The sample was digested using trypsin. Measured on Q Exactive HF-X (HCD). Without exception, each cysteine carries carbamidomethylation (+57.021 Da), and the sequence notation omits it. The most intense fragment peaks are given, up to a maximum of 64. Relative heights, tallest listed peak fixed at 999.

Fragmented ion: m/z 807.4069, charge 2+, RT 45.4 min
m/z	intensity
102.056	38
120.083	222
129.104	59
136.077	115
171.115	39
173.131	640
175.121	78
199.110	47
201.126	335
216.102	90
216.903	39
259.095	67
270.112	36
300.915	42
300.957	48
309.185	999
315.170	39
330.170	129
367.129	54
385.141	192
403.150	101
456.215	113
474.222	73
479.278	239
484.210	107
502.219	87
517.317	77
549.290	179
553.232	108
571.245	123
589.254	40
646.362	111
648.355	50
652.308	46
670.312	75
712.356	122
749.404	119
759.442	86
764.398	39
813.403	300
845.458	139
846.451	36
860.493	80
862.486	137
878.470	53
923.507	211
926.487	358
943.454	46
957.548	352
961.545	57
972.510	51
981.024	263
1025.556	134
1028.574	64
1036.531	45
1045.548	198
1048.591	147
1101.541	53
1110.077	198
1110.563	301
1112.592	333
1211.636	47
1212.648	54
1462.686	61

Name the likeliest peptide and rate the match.
EGTDVSVITYGAM(+15.99)VR
Est. probability: 99%

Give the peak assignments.
102.056 -> a1, 136.077 -> imm Y, 175.121 -> y1, 270.112 -> b3-H2O, 385.141 -> b4-H2O, 403.150 -> b4, 474.222 -> a5, 484.210 -> b5-H2O, 502.219 -> b5, 549.290 -> y5, 571.245 -> b6-H2O, 589.254 -> b6, 648.355 -> y6-CH4SO, 670.312 -> b7-H2O, 712.356 -> y6, 749.404 -> y7-CH4SO, 813.403 -> y7, 862.486 -> y8-CH4SO, 926.487 -> y8, 1025.556 -> y9, 1048.591 -> y10-CH4SO, 1112.592 -> y10

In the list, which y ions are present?
y1, y5, y6, y7, y8, y9 and y10.

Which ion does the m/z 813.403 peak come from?
Peak at m/z 813.403, assigned y7: the last 7 residues (TYGAMVR), charge 1+.

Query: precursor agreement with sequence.
Calculated m/z: 807.3956; error: +14.0 ppm.

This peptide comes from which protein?
Alpha-ketoacid dehydrogenase subunit beta (CKN69_11245, A0A2R8A1G3, Carnobacterium divergens), residues 201 to 215.